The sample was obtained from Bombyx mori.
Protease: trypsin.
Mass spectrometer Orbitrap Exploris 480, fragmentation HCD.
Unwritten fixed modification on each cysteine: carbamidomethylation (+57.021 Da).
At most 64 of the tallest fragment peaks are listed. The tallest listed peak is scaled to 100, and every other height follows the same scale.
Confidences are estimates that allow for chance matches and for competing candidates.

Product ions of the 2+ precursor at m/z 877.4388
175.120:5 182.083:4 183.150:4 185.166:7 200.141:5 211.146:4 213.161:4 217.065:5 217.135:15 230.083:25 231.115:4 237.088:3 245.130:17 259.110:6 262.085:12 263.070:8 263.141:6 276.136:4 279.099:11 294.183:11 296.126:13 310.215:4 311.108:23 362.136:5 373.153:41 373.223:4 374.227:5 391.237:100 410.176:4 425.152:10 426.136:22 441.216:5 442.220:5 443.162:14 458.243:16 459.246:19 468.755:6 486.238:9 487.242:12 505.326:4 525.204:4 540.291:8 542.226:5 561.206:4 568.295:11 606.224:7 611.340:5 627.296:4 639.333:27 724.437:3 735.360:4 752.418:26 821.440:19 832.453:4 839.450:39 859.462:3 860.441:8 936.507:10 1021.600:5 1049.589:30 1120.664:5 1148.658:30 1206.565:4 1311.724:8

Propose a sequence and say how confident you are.
IVSMHALSPIVYM[Oxidation]NY (99%)

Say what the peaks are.
mz,ion
839.450,b8
1049.589,b10
1148.658,b11
639.333,b6
752.418,b7
426.136,y3-17
821.440,b8-18
443.162,y3
296.126,y2
568.295,b5
279.099,y2-17
936.507,b9
425.152,y3-18
1311.724,b12
185.166,a2
606.224,y4
468.755,b9(2+)
611.340,a6
1120.664,a11
1021.600,a10
542.226,y4-64
213.161,b2
182.083,y1
410.176,int(VYM[Oxidation])
310.215,int(PIV)

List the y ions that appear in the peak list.
y1, y2, y3 and y4.

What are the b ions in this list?
b2, b5, b6, b7, b8, b9, b10, b11 and b12.

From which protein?
Egg-specific protein (693022, Q17219), residues 348 to 362.

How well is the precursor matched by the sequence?
Theoretical m/z 877.4362; mass error +2.9 ppm.